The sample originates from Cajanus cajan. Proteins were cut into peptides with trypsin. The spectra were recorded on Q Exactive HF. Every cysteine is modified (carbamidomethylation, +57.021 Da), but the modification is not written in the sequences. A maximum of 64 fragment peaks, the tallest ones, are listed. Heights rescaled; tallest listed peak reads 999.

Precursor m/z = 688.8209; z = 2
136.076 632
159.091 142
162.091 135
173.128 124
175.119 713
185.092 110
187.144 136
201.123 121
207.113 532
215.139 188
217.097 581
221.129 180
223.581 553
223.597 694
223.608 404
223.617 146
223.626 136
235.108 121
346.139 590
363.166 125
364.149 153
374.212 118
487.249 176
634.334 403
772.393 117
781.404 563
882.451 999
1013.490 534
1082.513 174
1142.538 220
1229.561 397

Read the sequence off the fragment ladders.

Precursor m/z = 688.8209, charge = 2+, neutral mass = 1375.627 Da.

Here is the y series, read from the C-terminus and starting from water plus a proton (19.018):
y1 175.119: +156.101 = R
y? 634.334: +459.215 = a gap, left open
y? 781.404: +147.070 = F
y? 882.451: +101.047 = T
y? 1013.490: +131.039 = M
y? 1142.538: +129.048 = E
y? 1229.561: +87.023 = S
Last y -> MH+ (whole peptide): 147.07 = F

b series (read from the N-terminus; start 1.007, a proton):
b2 235.108: +234.101 = possibly A + Y, or F + S, or H + P (order not shown)
b3 364.149: +129.041 = E

From these steps alone: FSEMTF[gap 459.215]R.

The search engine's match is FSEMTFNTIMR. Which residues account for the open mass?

NTIM weighs 459.215, for the gap of 459.215.
Its calculated mass is 1375.626 Da, and the precursor gives 1375.627.

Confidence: 0.99
Peak identities: 882.451 y7, 175.119 y1, 346.139 b3-H2O, 217.097 b2-H2O, 781.404 y6, 1013.490 y8, 207.113 a2, 634.334 y5, 1229.561 y10, 1142.538 y9, 215.139 internal TI, 364.149 b3, 187.144 internal TI-CO, 363.166 internal TFN, 235.108 b2